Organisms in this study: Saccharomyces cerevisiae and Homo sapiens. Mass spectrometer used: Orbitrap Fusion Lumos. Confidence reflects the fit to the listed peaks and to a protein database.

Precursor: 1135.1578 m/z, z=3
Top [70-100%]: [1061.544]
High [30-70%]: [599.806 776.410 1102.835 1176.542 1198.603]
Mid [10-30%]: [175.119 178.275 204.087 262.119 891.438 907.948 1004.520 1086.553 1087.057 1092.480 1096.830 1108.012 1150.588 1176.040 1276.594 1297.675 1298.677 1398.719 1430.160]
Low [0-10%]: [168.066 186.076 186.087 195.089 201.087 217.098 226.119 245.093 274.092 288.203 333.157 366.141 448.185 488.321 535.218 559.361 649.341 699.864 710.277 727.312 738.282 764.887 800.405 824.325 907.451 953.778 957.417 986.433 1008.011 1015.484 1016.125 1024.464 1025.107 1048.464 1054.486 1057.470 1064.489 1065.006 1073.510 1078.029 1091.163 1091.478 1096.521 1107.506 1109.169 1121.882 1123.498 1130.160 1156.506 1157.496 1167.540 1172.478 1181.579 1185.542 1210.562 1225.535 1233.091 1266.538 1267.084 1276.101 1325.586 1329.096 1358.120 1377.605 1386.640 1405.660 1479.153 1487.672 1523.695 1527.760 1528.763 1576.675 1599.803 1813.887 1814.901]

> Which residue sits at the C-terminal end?
R (arginine).

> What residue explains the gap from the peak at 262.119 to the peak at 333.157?
Gap of 71.038 observed, consistent with residue mass 71.037 for alanine (A).

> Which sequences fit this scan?
1. FNADSGYSIHS[Phospho]DSESQAETVHGLDGC[Carbamidomethyl]ASLLR 90%
2. FNADSGYSIHSDS[Phospho]ESQAETVHGLDGC[Carbamidomethyl]ASLLR 5%
Too few site-determining ions to place the modification firmly.

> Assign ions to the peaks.
1061.544 is y10, 1198.603 is y11, 776.410 is y7, 1176.542 is y22-98^2+i, 599.806 is y11^2, 891.438 is y8, 262.119 is b2, 175.119 is y1, 1176.040 is y22-98^2, 1004.520 is y9, 1398.719 is y13, 1298.677 is y12+i, 1092.480 is b10, 1297.675 is y12, 448.185 is b4, 1015.484 is y19^2, 333.157 is b3, 1107.506 is y21-98^2, 1528.763 is y14+i, 1527.760 is y14, 649.341 is y12^2, 245.093 is b2-17, 1064.489 is y20-17^2, 824.325 is b8-18, 1814.901 is y17+i, 1181.579 is y11-17, 559.361 is y5, 907.451 is y17^2, 195.089 is internal HG, 186.087 is internal NA, 699.864 is y13^2, 1065.006 is y20-17^2+i, 1276.101 is y24-98^2, 288.203 is y2, 535.218 is b5, 201.087 is internal AE, 1813.887 is y17, 488.321 is y4, 738.282 is b7-17, 1156.506 is y21^2

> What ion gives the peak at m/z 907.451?
m/z 907.451: y17^2, the last 17 residues (SQAETVHGLDGCASLLR), charge 2+.

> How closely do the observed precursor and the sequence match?
theoretical_mz=1135.1559; error=+1.6 ppm.

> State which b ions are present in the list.
b2, b3, b4, b5 and b10.

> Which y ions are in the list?
y1, y2, y4, y5, y7, y8, y9, y10, y11, y12, y13, y14, y17, y19 and y21.